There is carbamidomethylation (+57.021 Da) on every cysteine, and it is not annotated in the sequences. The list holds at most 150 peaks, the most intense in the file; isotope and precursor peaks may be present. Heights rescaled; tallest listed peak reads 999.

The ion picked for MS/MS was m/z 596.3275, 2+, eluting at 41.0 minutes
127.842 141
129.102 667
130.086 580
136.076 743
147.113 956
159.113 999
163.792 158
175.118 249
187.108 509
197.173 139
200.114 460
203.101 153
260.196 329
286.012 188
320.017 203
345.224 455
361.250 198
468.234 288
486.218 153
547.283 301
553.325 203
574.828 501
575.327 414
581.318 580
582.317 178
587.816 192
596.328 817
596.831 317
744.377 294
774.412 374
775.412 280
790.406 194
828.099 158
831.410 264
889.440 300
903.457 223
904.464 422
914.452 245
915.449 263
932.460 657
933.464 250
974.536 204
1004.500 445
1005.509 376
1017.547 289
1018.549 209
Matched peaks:
m/z 129.102: y1-H2O
m/z 130.086: y1-NH3
m/z 136.076: Imm-Y
m/z 147.113: y1
m/z 200.114: b1
m/z 260.196: y2
m/z 361.250: y3
m/z 468.234: b4
m/z 553.325: a5
m/z 581.318: b5
m/z 582.317: b5 M+1
m/z 587.816: prec-NH3++
m/z 596.328: prec++
m/z 596.831: prec++ M+1
m/z 744.377: b6
m/z 831.410: b7
m/z 904.464: a8
m/z 914.452: b8-H2O
m/z 915.449: b8-H2O M+1
m/z 932.460: b8
m/z 933.464: b8 M+1
m/z 974.536: y9-H2O
First choice: [+43.0058]-RPGNIYSTLK
Match confidence: highly likely, 85%
Other candidates: another sequence or form - less likely, 15%
Molecular formula: C52H86N16O16
Calculated monoisotopic mass: 1190.6408 Da
Precursor error: -0.3 ppm
Share of listed intensity explained: 55%
Cleavages seen: 7 of 9
Organism: Homo sapiens
Neutral mass: 1190.640 Da
Order taken from the database: P2-N4

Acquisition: Source organism: Homo sapiens. Conditions of this sample: strain: OSU-CLL; material: cells; treatment: alkyne-tagged analog 19; time: 2 h; extract: click-chemistry biotin azide streptavidin pull-down, tryptic digest. Cleaved with trypsin. Note that the data were acquired on Orbitrap Fusion Lumos with HCD fragmentation.